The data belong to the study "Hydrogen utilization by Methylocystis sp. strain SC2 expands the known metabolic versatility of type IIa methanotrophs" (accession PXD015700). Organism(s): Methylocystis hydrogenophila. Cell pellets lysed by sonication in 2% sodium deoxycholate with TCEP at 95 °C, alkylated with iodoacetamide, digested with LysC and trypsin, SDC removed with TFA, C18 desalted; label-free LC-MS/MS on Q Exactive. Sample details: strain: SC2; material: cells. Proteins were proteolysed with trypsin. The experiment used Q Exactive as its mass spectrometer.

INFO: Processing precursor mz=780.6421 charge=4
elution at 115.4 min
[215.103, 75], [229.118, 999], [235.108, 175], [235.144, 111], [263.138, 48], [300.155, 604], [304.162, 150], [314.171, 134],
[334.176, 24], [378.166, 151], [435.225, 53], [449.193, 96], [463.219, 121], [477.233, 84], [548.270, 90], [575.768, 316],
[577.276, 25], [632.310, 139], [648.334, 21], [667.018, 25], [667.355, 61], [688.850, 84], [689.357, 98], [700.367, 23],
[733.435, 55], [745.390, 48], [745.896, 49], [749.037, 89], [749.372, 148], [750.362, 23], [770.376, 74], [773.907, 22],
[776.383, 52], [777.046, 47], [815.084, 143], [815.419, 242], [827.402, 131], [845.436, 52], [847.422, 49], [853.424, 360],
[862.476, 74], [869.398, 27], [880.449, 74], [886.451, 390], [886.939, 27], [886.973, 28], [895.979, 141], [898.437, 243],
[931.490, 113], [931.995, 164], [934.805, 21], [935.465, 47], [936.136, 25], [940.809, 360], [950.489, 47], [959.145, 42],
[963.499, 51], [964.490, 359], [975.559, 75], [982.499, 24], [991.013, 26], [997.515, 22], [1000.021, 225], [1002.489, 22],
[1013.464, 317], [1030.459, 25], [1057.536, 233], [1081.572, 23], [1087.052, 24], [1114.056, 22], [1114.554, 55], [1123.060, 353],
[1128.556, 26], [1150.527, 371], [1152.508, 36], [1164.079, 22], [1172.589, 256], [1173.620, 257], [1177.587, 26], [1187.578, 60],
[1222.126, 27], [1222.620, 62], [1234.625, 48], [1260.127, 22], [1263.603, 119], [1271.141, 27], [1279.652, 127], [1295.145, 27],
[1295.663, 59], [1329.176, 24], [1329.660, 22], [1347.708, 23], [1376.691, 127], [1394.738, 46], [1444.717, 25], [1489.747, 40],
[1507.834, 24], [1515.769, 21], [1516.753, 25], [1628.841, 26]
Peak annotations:
304.162: y2
770.376: y6
827.402: y7
898.437: y8
1013.464: y9
1150.527: y10
575.768: y10(2+)
1263.603: y11
632.310: y11(2+)
1376.691: y12
688.850: y12(2+)
745.390: y13(2+)
845.436: y15(2+)
895.979: y16(2+)
931.490: y17(2+)
1000.021: y18(2+)
667.018: y18(3+)
1057.536: y19(2+)
1123.060: y20(2+)
749.037: y20(3+)
1172.589: y21(2+)
1222.126: y22(2+)
815.084: y22(3+)
1279.652: y23(2+)
853.424: y23(3+)
1329.176: y24(2+)
886.451: y24(3+)
940.809: y25(3+)
964.490: y26(3+)
229.118: b2
300.155: b3
463.219: b4
776.383: b7
982.499: b27(3+)
886.973: y16-H2O(2+)
991.013: y18-H2O(2+)
1114.056: y20-H2O(2+)
1114.554: y20-NH3(2+)
1164.079: y21-NH3(2+)
1271.141: y23-NH3(2+)
435.225: a4
215.103: internal-VD
235.108: internal-AY
235.144: internal-YV-CO
263.138: internal-YV
314.171: internal-VDV
334.176: internal-AYV
378.166: internal-YVD
477.233: internal-YVDV
689.357: y12(2+) iso1
745.896: y13(2+) iso1
749.372: y20(3+) iso1
815.419: y22(3+) iso1
931.995: y17(2+) iso1
1222.620: y22(2+) iso1
Candidate: DLAYVDVVMDHATSLILLHDAGHSLEER
Confidence: 99%
PTMs: none; Elemental formula: C136H215N37O45S; Intensity explained: 82%; Protein match: NAD kinase (nadK, A0A3G8M4N8); Location: 232-259; Residues whose order the peaks leave open: D1-L2, S14-L15, H23-E26